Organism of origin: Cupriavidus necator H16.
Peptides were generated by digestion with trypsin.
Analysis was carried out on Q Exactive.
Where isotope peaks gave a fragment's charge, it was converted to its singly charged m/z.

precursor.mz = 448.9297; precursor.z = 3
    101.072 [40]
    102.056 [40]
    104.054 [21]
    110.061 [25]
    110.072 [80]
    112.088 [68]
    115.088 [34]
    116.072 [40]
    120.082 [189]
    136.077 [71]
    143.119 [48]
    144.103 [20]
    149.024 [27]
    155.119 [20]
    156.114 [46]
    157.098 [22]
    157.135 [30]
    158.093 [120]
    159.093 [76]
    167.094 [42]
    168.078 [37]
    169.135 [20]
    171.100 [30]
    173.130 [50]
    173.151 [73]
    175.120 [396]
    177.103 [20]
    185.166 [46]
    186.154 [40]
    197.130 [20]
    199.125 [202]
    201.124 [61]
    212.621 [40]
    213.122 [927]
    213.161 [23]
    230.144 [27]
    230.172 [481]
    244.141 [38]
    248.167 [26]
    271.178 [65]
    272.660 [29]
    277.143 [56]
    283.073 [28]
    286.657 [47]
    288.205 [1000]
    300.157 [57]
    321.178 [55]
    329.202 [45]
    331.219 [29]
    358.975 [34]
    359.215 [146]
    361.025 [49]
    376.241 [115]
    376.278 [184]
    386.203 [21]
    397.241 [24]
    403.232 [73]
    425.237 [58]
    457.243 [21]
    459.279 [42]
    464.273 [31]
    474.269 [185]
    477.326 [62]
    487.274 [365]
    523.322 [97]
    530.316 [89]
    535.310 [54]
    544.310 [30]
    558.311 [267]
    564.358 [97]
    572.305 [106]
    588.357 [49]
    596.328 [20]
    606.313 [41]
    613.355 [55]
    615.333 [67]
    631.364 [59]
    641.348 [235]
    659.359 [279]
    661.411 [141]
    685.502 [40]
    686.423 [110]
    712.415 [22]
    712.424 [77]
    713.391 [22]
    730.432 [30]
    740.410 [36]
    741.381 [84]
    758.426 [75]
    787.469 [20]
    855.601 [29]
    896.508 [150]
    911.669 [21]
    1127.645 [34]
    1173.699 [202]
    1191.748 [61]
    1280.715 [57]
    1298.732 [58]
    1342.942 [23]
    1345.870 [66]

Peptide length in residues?
Number of residues: 10.

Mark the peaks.
175.120 y1 +R, 288.205 y2 +I, 403.232 y3 +D, 474.269 y4 +A, 686.423 y6 +VI, 787.469 y7 +T, 359.215 b1 +[TMT6plex]-E, 487.274 b2 +Q, 558.311 b3 +A, 659.359 b4 +T, 758.426 b5 +V, 158.093 y1-NH3, 271.178 y2-NH3, 386.203 y3-NH3, 457.243 y4-NH3, 641.348 b4-H2O, 331.219 a1, 459.279 a2, 530.316 a3, 631.364 a4, 730.432 a5, 300.157 internal IAD, 101.072 Imm-Q, 102.056 Imm-E, 112.088 Imm-R-NH3, 230.172 cleaved tag

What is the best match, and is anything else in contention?
#1 [TMT6plex]-EQATVIADIR, firm

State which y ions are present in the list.
y1, y2, y3, y4, y6 and y7.

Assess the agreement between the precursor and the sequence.
Calculated m/z: 448.9277; error: +4.5 ppm.

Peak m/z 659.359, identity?
m/z 659.359, ion b4, the first 4 residues (EQAT), charge 1+.